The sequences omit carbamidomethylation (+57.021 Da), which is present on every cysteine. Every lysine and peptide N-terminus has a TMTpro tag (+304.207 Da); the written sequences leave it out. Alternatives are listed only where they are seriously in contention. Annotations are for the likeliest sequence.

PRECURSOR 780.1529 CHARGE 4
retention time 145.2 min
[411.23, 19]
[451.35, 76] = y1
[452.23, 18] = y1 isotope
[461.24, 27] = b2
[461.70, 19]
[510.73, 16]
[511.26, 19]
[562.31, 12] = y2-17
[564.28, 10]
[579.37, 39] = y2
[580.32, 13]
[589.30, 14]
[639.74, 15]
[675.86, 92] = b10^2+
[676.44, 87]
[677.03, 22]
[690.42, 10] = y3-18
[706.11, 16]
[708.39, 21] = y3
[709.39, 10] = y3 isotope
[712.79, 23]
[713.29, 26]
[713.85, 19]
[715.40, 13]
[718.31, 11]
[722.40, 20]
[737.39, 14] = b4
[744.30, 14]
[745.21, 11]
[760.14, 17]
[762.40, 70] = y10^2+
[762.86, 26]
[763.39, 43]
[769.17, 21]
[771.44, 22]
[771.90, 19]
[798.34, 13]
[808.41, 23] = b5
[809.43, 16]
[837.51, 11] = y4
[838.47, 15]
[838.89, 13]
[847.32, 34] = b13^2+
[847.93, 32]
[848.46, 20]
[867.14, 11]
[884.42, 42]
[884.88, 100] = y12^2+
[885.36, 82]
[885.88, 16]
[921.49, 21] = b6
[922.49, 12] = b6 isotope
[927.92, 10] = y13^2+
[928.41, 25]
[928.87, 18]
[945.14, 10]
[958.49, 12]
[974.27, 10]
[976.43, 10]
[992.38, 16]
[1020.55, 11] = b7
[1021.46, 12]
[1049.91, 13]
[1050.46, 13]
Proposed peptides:
- GVFEAIVDQSPFVPEETMEEQK, probability 0.99
Molecular formula: C127[13C]14H219N27[15N]4O45S
Calculated mass: 3116.5873 Da
Explained intensity: 40%
Cleavages seen: 13 of 21
Protein: Ribosomal RNA processing protein 1 homolog B (RRP1B, Q14684)
Location: 215-236
Observed mass: 3116.582 Da
Order not fixed by the main ion series: G1-V2, F3-E4, D8-Q9, P11-F12, P14-M18

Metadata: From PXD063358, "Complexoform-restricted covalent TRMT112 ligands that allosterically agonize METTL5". Material from Homo sapiens was analysed. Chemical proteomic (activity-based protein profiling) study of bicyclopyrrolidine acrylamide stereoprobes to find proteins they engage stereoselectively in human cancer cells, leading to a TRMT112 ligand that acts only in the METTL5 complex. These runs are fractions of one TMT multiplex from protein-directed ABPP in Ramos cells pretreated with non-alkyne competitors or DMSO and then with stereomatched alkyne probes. Ramos cells treated with competitors (50 µM, 3 h) then alkyne probes (10 µM, 1 h); lysate click-conjugated to biotin-azide, streptavidin-enriched, on-bead trypsin digest, TMT labelled, fractionated; C18 nanoLC, Orbitrap MS3-based TMT quantification. Conditions of this sample: strain: Ramos; material: cells; extract: streptavidin enrichment of probe-labelled proteins (protein-directed ABPP); method: TMT multiplex, MS3, Orbitrap; multiplexed conditions: DMSO or competitors FWG-1A, FWG-1B, FWG-2A, FWG-2B (50 µM, 3 h) followed by alkyne probes FWG-3A, FWG-3B, FWG-4A, FWG-4B (10 µM, 1 h); fraction: 06. Cleavage enzyme: trypsin. The data were collected using CID fragmentation. Expect fragment mass errors of up to 0.5 m/z.